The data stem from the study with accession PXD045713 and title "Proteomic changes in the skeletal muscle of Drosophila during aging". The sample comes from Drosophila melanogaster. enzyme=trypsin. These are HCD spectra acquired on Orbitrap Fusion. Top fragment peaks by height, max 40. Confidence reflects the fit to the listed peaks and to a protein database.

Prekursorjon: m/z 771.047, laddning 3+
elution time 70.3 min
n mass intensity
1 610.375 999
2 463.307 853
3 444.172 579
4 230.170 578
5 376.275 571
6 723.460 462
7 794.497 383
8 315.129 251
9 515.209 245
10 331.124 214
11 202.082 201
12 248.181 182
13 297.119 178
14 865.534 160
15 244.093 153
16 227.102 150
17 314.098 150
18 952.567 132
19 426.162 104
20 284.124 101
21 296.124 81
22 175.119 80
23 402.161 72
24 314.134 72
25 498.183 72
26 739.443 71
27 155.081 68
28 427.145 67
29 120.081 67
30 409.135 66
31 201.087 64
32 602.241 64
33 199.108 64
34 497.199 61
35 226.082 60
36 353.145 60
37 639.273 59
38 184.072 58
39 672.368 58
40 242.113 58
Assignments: immonium F = 120.081, internal-GP = 155.081, internal-SN-H2O = 184.072, internal-PE-CO = 199.108, b2+ = 201.087, internal-SN = 202.082, internal-NE-H2O = 226.082, internal-PE = 227.102, intact tag = 230.170, internal-SGP = 242.113, internal-NE = 244.093, internal-GPE = 284.124, internal-PES-H2O = 296.124, b3-H2O+ = 297.119, internal-PES = 314.134, b3+ = 315.129, internal-SNE = 331.124, y1+ = 376.275, internal-SNEA = 402.161, b4-H2O+ = 426.162, b4-NH3+ = 427.145, b4+ = 444.172, y2+ = 463.307, b5-H2O+ = 497.199, b5-NH3+ = 498.183, b5+ = 515.209, b6+ = 602.241, y3+ = 610.375, y4+ = 723.460, y5+ = 794.497, y6+ = 865.534, y7+ = 952.567
Match: [Acetyl]-ASNEASTSAAGSGPESAALFSK[TMT6plex]
P(correct): 99%
Elemental formula: C94[13C]4H156N25[15N]O38
Monoisotopic mass: 2310.1178 Da
Intensity explained: 91%
Bond coverage: 12 of 21
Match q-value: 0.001
Protein: Choline O-acetyltransferase (ChAT, P07668)
Location: 2-23
Precursor neutral mass: 2310.119 Da
Order not shown by the fragments: A1-S2, T7-E15